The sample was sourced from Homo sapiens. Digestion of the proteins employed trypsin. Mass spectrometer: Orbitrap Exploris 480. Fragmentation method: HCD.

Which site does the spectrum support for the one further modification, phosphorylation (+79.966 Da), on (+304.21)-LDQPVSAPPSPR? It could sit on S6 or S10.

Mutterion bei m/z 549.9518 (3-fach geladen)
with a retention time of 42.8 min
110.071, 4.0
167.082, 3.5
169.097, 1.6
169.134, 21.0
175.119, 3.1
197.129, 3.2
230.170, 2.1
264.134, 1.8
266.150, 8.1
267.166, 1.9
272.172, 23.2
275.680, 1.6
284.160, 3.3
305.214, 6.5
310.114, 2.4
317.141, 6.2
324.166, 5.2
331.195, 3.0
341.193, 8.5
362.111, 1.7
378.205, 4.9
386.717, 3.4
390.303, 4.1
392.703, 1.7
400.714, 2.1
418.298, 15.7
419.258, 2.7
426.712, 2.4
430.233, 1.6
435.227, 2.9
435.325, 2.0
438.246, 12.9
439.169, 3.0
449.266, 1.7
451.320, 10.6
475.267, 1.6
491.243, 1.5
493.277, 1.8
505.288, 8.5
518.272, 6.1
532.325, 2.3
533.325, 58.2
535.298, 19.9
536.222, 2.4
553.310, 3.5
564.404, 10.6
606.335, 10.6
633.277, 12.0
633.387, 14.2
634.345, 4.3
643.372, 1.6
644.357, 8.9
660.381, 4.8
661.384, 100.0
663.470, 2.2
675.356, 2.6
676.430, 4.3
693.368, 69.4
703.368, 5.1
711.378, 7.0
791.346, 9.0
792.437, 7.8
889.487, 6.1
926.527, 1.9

Modification site S10, peptide (+304.21)-LDQPVSAPPS(+79.97)PR. S10 fits y5²⁺ at 317.141, y3 at 439.169 and y5 at 633.277; the alternative, S6, fails to.

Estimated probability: 0.99
Assigned peaks:
y1	175.12
y2	272.17
y3	439.17
y4	536.22
y5	633.28
y5²⁺	317.14
y7	791.35
b1	418.30
b2	533.33
b3	661.38
y3-H3PO4	341.19
y4-H3PO4	438.25
y5-H3PO4	535.30
y6-H3PO4	606.34
y7-H3PO4	693.37
y8-H3PO4	792.44
y9-H3PO4	889.49
b3-H2O	643.37
b3-NH3	644.36
b6-H2O	926.53
a1	390.30
a3	633.39
internal AP	169.10
internal PV-CO	169.13
internal PV	197.13
internal APP	266.15
internal PVS	284.16
internal PPS(+79.97)	362.11
tag ion	305.21